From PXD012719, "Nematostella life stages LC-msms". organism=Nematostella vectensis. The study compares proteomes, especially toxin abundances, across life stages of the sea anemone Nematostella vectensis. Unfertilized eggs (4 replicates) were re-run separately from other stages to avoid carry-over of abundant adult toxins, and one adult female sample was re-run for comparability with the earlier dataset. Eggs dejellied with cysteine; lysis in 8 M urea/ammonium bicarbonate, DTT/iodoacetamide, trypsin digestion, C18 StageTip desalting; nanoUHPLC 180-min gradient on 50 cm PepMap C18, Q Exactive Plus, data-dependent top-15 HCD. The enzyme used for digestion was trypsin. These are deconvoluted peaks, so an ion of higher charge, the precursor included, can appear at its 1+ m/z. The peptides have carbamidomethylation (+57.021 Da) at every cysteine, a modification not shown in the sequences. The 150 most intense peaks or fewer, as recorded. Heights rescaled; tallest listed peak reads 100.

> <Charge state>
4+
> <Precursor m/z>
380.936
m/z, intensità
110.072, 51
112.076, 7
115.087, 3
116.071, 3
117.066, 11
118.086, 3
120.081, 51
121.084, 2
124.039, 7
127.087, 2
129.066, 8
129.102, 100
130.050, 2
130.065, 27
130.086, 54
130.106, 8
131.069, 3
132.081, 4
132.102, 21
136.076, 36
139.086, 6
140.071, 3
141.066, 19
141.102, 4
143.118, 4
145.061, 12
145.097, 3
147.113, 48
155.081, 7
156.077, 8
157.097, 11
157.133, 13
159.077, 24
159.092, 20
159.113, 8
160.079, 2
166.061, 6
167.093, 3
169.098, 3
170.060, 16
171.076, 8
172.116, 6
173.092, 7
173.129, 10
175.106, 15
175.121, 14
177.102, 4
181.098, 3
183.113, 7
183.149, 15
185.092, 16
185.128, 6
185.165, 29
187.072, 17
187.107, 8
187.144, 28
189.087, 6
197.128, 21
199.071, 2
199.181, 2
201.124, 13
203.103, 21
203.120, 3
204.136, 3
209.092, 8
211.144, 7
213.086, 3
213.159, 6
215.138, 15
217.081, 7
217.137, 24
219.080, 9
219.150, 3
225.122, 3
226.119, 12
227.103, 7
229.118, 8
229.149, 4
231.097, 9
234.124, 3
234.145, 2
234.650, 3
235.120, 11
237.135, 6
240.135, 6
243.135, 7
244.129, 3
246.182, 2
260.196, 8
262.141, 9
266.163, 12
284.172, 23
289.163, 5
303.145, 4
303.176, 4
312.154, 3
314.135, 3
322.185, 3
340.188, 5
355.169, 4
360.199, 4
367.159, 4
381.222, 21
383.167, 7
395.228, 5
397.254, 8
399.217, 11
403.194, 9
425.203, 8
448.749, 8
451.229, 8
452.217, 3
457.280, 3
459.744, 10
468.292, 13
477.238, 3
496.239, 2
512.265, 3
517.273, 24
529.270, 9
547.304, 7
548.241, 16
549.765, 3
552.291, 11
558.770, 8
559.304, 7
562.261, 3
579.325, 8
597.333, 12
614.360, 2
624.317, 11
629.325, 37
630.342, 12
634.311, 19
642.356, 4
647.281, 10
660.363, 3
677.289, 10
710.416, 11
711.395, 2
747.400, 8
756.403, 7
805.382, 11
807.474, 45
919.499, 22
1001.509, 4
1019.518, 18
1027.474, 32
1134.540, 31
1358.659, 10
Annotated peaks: 147.113 y1, 262.141 y2, 425.203 y3, 562.261 y4, 677.289 y5, 805.382 y6, 403.194 y6++, 459.744 y7++, 1019.518 y8, 1134.540 y9, 624.317 y10++, 145.061 b2, 129.102 y1-H2O, 130.086 y1-NH3, 244.129 y2-H2O, 451.229 y7-NH3++, 1001.509 y8-H2O, 558.770 y9-H2O++, 1358.659 y11-H2O, 117.066 a2, 110.072 imm. H, 136.076 imm. Y
Call: SGEIDTLKDHYDK [99%]
Mods: none
Theoretical neutral mass: 1519.7155 Da
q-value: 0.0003
Protein: Thioredoxin domain-containing protein (NEMVEDRAFT_v1g242699, A7S406)
Location: 157-169
Organism: Nematostella vectensis
Order taken from the database: S1-G2